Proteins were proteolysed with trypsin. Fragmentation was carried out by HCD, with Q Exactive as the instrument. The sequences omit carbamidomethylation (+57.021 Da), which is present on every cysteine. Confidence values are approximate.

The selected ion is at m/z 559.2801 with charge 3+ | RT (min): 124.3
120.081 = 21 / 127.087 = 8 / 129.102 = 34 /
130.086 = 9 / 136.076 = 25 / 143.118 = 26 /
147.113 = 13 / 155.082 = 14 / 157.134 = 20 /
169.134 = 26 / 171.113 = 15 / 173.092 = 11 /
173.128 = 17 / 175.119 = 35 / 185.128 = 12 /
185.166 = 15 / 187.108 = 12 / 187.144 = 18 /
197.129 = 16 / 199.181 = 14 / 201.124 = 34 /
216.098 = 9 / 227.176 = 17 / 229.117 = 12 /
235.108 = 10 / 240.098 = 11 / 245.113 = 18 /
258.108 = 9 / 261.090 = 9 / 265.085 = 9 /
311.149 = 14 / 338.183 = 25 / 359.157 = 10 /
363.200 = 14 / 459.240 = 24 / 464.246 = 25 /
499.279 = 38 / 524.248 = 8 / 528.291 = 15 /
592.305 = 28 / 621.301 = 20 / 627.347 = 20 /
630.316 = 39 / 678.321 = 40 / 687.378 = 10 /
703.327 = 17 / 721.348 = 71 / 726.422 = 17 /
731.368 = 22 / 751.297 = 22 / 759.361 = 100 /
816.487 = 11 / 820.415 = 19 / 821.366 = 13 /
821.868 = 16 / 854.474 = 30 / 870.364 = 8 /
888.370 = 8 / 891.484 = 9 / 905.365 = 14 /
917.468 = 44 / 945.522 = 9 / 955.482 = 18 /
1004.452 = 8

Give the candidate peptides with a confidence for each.
RGWVMEPVEQTTSR 0.99

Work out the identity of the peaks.
  175.119 y_1+
  363.200 y_3+
  464.246 y_4+
  592.305 y_5+
  721.348 y_6+
  820.415 y_7+
  917.468 y_8+
  459.240 y_8++
  499.279 b_4+
  630.316 b_5+
  759.361 b_6+
  955.482 b_8+
  731.368 a_6+
  359.157 internal EQT